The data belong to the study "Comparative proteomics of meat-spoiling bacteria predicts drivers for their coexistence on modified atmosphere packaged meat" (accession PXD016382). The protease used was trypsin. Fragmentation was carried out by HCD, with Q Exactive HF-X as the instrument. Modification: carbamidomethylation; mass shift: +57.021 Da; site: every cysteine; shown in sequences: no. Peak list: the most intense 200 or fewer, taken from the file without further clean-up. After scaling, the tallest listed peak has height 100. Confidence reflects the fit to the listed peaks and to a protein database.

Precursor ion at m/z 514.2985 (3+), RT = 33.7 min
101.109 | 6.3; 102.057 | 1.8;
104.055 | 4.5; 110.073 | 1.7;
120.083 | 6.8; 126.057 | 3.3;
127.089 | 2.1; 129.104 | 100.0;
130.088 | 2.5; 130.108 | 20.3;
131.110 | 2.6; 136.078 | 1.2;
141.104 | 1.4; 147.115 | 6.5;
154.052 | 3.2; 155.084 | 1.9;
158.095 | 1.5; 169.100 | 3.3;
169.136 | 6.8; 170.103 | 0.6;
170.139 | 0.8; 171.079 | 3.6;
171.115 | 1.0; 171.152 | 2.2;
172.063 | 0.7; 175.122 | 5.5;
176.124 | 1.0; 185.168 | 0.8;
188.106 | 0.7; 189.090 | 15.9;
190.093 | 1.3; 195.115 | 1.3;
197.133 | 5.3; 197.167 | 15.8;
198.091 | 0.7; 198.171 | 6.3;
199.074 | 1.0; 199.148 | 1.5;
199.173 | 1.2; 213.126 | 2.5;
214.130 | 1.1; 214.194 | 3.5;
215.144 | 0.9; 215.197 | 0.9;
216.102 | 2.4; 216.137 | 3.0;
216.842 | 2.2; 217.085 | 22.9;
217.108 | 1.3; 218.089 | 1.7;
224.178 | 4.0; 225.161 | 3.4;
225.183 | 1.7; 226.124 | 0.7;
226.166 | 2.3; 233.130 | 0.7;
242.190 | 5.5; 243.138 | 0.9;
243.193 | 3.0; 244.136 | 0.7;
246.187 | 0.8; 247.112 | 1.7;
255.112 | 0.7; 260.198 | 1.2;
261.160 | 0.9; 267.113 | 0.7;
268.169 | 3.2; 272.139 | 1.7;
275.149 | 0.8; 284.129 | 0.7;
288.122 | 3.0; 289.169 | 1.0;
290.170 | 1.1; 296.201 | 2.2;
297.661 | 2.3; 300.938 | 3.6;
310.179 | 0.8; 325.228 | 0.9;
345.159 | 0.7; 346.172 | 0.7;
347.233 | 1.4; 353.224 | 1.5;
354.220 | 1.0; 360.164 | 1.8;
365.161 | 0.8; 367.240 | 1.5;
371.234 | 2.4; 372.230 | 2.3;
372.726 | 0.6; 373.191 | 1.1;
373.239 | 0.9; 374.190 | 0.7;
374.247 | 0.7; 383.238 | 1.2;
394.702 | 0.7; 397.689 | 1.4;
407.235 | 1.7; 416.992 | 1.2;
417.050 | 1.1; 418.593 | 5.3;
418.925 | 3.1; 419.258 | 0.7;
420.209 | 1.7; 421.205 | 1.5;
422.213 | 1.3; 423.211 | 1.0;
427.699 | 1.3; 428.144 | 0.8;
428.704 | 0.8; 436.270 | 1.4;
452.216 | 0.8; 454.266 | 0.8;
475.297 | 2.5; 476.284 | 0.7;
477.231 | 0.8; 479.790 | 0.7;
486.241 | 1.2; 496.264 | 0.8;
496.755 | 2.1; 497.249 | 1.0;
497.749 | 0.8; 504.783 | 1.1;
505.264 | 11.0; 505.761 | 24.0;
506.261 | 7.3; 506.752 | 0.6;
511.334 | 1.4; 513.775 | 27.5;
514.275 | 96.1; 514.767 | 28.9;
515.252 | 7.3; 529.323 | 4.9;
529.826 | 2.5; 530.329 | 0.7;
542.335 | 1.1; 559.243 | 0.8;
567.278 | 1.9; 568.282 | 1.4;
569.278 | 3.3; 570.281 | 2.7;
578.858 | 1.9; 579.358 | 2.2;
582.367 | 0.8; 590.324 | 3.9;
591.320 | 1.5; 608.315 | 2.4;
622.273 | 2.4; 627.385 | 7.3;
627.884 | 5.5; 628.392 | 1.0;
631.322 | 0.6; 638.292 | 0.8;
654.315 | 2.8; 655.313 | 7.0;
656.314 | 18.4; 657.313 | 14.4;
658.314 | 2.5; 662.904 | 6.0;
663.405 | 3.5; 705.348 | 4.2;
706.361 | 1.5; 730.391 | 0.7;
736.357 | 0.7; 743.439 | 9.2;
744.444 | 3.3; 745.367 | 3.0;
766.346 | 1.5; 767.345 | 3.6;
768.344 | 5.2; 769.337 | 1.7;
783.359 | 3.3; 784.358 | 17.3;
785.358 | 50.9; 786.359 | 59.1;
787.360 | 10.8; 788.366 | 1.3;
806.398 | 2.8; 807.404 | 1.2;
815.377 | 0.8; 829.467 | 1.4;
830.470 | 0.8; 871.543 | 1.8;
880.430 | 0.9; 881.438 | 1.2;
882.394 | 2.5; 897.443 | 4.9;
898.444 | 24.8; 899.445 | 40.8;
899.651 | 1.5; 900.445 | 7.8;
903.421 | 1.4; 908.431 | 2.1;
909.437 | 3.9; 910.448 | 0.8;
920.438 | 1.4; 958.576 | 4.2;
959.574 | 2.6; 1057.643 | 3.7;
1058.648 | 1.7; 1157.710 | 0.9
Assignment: SEAPVVSKPAVETVK
Confidence: strong
Mods: none
Formula: C68H117N17O23
Precursor error: +14.8 ppm
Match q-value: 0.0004
From protein: YutD family protein (RAK27_00070, A0AAW9JXW3)
Precursor neutral mass: 1539.874 Da
Fragment annotation: 101.109 immonium K; 102.057 immonium E; 129.104 y(1)-H2O; 130.088 y(1)-NH3; 130.108 y(1)-H2O iso1; 131.110 y(1)-H2O iso2; 147.115 y(1); 189.090 a(2); 190.093 a(2) iso1; 199.074 b(2)-H2O; 217.085 b(2); 218.089 b(2) iso1; 246.187 y(2); 288.122 b(3); 347.233 y(3); 418.593 y(12)(3+); 418.925 y(12)(3+) iso1; 419.258 y(12)(3+) iso2; 436.270 y(8)(2+); 479.790 y(9)(2+); 529.323 y(10)(2+); 529.826 y(10)(2+) iso1; 530.329 y(10)(2+) iso2; 578.858 y(11)(2+); 579.358 y(11)(2+) iso1; 627.385 y(12)(2+); 627.884 y(12)(2+) iso1; 662.904 y(13)(2+); 663.405 y(13)(2+) iso1; 743.439 y(7); 744.444 y(7) iso1; 871.543 y(8); 958.576 y(9); 959.574 y(9) iso1; 1057.643 y(10); 1058.648 y(10) iso1
Another precursor seems to contribute: KIESFMNR, 2+, precursor 512.77. Ions: 175.122 y(1); 242.190 b(2); 371.234 b(3); 420.209 y(3); 567.278 y(4); 654.315 y(5); 783.359 y(6)